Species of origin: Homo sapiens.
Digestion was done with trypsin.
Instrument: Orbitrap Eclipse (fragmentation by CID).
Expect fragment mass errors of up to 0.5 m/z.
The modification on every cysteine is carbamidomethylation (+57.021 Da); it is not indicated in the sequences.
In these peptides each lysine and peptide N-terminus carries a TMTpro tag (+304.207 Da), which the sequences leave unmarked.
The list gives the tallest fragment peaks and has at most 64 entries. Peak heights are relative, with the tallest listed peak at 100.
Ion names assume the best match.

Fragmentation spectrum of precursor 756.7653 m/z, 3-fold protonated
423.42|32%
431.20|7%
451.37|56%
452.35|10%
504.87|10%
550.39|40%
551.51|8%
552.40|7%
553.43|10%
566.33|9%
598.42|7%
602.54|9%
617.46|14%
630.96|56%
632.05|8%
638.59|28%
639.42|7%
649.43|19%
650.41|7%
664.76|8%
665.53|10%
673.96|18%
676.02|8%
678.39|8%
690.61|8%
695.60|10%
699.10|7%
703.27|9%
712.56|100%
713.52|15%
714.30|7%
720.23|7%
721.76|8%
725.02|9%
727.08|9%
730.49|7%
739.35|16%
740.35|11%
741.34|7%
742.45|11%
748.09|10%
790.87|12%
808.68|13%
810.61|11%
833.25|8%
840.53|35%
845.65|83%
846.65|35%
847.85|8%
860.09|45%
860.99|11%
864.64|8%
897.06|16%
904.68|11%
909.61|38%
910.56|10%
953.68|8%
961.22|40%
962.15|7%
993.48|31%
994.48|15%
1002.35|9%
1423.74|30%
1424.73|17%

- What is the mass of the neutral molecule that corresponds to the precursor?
  2267.274 Da, found by subtracting 1.00728 from the m/z and multiplying the difference by 3.

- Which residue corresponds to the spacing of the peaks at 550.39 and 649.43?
  The gap equals 99.04 and corresponds to valine (V), which has a residue mass of 99.07.

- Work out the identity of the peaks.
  [(423.42, "y5(2+)"), (451.37, "y1"), (452.35, "y1 M+1"), (504.87, "y6(2+)"), (550.39, "y2"), (551.51, "y2 M+1"), (602.54, "b8(2+)"), (630.96, "b9(2+)"), (638.59, "y9(2+)"), (649.43, "y3"), (650.41, "y3 M+1"), (703.27, "y10(2+) or b10-18(2+)"), (712.56, "b10(2+)"), (730.49, "y4-18"), (810.61, "b12(2+)"), (845.65, "y5"), (846.65, "y5 M+1"), (860.09, "b13(2+)"), (864.64, "b5"), (909.61, "b14(2+)"), (993.48, "b6"), (994.48, "b6 M+1"), (1423.74, "b10"), (1424.73, "b10 M+1")]

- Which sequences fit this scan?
  MIDEAEPLGYPVVVK
Reliability: 99%

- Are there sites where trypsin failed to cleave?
  None.

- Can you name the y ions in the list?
  y1, y2, y3, y5, y6 and y9.

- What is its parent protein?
  N-acetylaspartylglutamate synthase A (RIMKLA, Q8IXN7), residues 140 to 154.